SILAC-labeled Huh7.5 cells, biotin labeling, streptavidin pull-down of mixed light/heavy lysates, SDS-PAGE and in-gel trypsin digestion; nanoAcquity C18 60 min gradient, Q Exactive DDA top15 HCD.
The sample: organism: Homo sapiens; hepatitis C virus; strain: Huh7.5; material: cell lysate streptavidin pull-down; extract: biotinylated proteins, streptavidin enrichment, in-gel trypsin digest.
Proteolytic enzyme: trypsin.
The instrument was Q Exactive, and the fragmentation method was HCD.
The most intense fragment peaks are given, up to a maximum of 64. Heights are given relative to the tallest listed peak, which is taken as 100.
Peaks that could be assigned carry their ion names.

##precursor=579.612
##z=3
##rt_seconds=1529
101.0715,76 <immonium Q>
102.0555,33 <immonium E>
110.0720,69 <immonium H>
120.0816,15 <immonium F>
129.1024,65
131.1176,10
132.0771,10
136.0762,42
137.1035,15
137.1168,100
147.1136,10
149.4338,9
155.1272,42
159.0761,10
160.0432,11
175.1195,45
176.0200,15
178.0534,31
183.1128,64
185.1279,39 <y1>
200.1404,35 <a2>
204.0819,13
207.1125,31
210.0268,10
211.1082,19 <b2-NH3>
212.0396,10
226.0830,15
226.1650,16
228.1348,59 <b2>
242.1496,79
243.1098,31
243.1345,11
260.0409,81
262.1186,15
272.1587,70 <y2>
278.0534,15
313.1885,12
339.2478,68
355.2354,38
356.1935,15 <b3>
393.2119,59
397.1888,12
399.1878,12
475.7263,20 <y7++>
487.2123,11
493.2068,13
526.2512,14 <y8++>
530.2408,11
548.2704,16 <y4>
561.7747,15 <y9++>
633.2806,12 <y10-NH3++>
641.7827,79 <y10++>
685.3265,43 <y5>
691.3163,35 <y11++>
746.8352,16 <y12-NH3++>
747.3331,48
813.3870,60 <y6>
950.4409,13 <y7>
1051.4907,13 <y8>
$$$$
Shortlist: {"LNQVC[Carbamidomethyl]ATHQHFESR[Label:13C(6)15N(4)]": 0.99}
Mods: carbamidomethylation on C5 and a heavy SILAC label on R14; Elemental formula: C66[13C]6H111N21[15N]4O23S; Calculated mass: 1735.8088 Da; Protein: Unconventional myosin-Ib (MYO1B, O43795); Residues: 479-492; Neutral mass: 1735.814 Da